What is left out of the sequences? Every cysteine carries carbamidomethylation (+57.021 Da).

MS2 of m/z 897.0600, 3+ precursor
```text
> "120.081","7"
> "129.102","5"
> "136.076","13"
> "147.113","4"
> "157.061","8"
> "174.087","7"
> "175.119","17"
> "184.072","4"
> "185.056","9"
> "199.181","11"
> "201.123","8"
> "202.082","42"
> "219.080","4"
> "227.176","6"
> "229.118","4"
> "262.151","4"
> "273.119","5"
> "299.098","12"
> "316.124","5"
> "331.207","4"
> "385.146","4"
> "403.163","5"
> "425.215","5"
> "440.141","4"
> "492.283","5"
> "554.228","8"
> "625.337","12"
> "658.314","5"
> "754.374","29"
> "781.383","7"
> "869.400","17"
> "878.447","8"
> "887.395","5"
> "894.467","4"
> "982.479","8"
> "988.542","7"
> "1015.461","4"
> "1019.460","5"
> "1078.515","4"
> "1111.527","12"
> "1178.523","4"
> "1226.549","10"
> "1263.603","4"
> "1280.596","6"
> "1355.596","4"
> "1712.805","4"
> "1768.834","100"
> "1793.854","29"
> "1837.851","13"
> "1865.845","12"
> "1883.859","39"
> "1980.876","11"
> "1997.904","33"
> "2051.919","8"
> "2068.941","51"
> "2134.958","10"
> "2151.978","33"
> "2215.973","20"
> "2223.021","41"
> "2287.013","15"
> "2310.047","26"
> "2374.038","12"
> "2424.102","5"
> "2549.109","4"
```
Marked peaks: y1 at 175.119, y2 at 262.151, y3 at 425.215, y6 at 754.374, y7 at 869.400, y8 at 982.479, y9 at 1111.527, y10 at 1226.549, y11 at 1355.596, y15 at 1768.834, y16 at 1883.859, y17 at 1997.904, y18 at 2068.941, y19 at 2215.973, y20 at 2287.013, y21 at 2374.038, b2 at 202.082, b3 at 316.124, y16-H2O at 1865.845, y17-NH3 at 1980.876, y18-NH3 at 2051.919, y19-CH4SO at 2151.978, y20-CH4SO at 2223.021, y21-CH4SO at 2310.047, y21-H2O++ at 1178.523, y22-CH4SO at 2424.102, b2-H2O at 184.072, b2-NH3 at 185.056, b3-NH3 at 299.098, b4-H2O at 385.146, a2 at 174.087, internal SL at 201.123, internal AM[Oxidation] at 219.080, internal VE at 229.118, internal NSA at 273.119, Imm-Y at 136.076
Best candidate: SNNSAM[Oxidation]ANN[Deamidated]GTRVEDEIDESLYSR, likely / SNNSAM[Oxidation]AN[Deamidated]NGTRVEDEIDESLYSR, long shot
Source protein: E1 ubiquitin-activating enzyme (LOC118269427, A0A2H1X2R9) | Location: 27-50 | Organism: Spodoptera frugiperda

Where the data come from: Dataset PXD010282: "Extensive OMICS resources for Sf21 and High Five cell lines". Species listed for the study: Spodoptera frugiperda and Trichoplusia ni. Sample conditions: strain: Sf21; material: cells; extract: tryptic peptides, high pH reversed-phase prefractionated; method: MaxQuant Andromeda peak list, HCD FTMS. Protein digestion was performed with trypsin. Where isotope peaks gave a fragment's charge, it was converted to its singly charged m/z.